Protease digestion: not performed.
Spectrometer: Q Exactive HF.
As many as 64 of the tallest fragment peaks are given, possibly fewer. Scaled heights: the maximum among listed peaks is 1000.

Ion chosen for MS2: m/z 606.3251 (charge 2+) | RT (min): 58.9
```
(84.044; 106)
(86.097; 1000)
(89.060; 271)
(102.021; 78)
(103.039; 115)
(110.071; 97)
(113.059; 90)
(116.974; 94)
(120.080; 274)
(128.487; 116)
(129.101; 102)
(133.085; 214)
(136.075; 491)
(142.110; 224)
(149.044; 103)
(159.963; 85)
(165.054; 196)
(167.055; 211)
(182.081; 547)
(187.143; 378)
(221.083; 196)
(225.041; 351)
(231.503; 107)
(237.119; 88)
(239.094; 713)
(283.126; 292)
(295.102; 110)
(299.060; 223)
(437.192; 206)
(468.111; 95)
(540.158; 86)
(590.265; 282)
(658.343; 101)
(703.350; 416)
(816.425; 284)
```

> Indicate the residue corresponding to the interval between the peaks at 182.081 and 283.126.
The step is 101.045; threonine (T) has residue mass 101.048 and matches it.

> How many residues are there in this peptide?
The peptide is 10 residues long.

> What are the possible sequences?
[Gln->pyro-Glu]-QQVHNLLLTY (high, 99%)

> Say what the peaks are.
182.08 [y1 +Y] | 283.13 [y2 +T] | 590.27 [b5] | 703.35 [b6 +L] | 816.43 [b7 +L] | 84.04 [a1] | 86.10 [imm L/I] | 110.07 [imm H] | 136.08 [imm Y]

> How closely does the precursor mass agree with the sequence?
The calculated m/z is 606.3246, so the error is +0.8 ppm.

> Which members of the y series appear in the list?
y1 and y2.

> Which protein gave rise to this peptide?
ADP-ribosylation factor-like protein 6-interacting protein 1 (ARL6IP1, Q15041), residues 153 to 162.

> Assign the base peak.
The identity of the m/z 86.097 peak is imm L/I: the immonium ion of leucine or isoleucine.